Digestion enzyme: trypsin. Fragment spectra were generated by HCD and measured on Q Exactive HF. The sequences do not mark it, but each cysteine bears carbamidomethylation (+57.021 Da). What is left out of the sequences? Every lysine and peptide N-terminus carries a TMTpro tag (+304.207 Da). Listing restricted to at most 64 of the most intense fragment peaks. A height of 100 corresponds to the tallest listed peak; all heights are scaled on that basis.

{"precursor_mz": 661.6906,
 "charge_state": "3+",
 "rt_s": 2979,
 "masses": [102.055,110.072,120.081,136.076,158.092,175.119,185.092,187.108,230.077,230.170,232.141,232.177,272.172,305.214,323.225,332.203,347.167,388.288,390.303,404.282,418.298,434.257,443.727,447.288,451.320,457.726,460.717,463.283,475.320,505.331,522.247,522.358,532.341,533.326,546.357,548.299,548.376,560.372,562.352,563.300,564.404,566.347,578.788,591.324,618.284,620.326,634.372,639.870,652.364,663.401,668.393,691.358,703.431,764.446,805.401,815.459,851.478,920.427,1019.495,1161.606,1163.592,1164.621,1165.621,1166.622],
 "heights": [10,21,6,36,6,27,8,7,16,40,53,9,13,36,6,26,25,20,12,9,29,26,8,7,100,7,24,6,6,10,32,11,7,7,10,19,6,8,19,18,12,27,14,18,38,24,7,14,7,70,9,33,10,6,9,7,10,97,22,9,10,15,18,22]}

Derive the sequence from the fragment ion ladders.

With m/z 661.6906 and charge 3+, the precursor has a neutral mass of 1982.050 Da.

y ladder (C-terminus first), start = water + proton (19.018):
y1 451.320: +432.302 = K(+304.21)
y2 566.347: +115.027 = D
y3 663.401: +97.054 = P
y4 764.446: +101.045 = T
y5 851.478: +87.032 = S
Remaining mass between the last y ion and MH+: 1131.58 = an unresolved gap

b ladder from the N-terminus, baseline proton = 1.007:
b1 434.257: +433.250 = E with the terminal +304.21
b2 563.300: +129.043 = E
b3 620.326: +57.026 = G
b4 691.358: +71.032 = A
b5 805.401: +114.043 = N
b6 920.427: +115.026 = D
b7 1019.495: +99.068 = V

b 1019.495 plus y 851.478 differs from the neutral mass plus two protons by 113.09 = L/I

The peptide EEGANDVLSTPDK is the match, with a theoretical mass of 1982.045 Da. The mass differences alone cannot distinguish L from I.

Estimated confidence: confident, 99%
Annotated peaks: 451.320 is y1, 566.347 is y2, 663.401 is y3, 332.203 is y3(2+), 764.446 is y4, 851.478 is y5, 434.257 is b1, 563.300 is b2, 620.326 is b3, 691.358 is b4, 805.401 is b5, 920.427 is b6, 1019.495 is b7, 102.055 is E immonium, 305.214 is intact tag